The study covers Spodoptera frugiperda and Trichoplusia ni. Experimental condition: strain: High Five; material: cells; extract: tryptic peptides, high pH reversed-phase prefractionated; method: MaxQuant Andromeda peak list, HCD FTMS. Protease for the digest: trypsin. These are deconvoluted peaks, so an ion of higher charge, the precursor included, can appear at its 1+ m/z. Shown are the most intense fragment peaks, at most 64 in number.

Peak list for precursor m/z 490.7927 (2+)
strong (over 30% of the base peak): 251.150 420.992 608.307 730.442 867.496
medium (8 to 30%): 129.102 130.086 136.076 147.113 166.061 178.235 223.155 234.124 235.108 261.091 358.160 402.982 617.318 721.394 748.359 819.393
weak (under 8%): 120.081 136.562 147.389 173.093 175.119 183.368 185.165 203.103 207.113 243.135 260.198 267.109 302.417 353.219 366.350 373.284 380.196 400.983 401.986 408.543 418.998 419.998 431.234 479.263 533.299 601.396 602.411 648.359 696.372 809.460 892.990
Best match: LHEVEILK - near certain, 99%
Elemental formula: C45H77N11O13; Calculated monoisotopic mass: 979.5702 Da; Bonds covered: 7 of 7; Protein's organism: Trichoplusia ni
Fragment annotation: y1-H2O 129.10, y1-NH3 130.09, y1 147.11, a2 223.16, int EI 243.14, b2 251.15, y2 260.20, int HE 267.11, int EVE 358.16, y3 373.28, b3 380.20, b4 479.26, y5 601.40, b5 608.31, b6 721.39, y6 730.44, y7 867.50